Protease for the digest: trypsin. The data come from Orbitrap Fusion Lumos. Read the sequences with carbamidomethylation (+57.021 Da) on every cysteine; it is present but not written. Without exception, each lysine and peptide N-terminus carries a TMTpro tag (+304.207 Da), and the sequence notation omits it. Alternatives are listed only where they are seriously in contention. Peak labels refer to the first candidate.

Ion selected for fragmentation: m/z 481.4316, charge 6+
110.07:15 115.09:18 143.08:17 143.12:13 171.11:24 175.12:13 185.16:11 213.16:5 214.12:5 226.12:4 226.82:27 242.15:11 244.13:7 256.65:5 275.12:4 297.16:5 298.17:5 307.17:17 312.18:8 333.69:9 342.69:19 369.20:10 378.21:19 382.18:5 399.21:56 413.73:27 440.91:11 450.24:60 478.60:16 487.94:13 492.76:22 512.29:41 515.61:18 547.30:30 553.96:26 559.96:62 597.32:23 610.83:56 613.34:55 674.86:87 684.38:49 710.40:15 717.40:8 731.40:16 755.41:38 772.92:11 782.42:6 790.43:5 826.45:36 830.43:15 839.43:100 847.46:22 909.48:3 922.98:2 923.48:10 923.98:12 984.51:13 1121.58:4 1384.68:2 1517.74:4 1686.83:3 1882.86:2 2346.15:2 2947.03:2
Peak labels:
- 175.12: y1 +R
- 312.18: y2 +H
- 399.21: y3 +S
- 512.29: y4 +L
- 256.65: y4^2
- 613.34: y5 +T
- 307.17: y5^2
- 684.38: y6 +A
- 342.69: y6^2
- 755.41: y7 +A
- 378.21: y7^2
- 826.45: y8 +A
- 413.73: y8^2
- 597.32: b2 +YE
- 710.40: b3 +L
- 847.46: b4 +H
- 984.51: b5 +H
- 492.76: b5^2
- 1121.58: b6 +H
- 610.83: b7^2 +V
- 674.86: b8^2 +Q
- 450.24: b8^3
- 731.40: b9^2 +I
- 487.94: b9^3
- 839.43: b11^2 +TD
- 559.96: b11^3
- 923.48: b13^2 +PA
- 382.18: y3-17
- 298.17: y5-18^2
- 333.69: y6-18^2
- 369.20: y7-18^2
- 772.92: b10-18^2
- 830.43: b11-18^2
- 115.09: AA-28 internal
- 143.08: AA internal
- 143.12: VA-28 internal
- 171.11: VA internal
- 185.16: IV-28 internal
- 213.16: IV internal
- 214.12: AAA internal
- 226.12: AAT-18 internal
- 242.15: QI internal
- 244.13: AAT internal
- 275.12: HH internal
- 110.07: H immonium
- 923.98: b13^2 isotope
Best hit: YELHHHVQITDPAIVAAATLSHR, firm
Elemental formula: C123[13C]7H204N36[15N]2O36 | Error: -0.6 ppm | Bonds covered: 18 of 22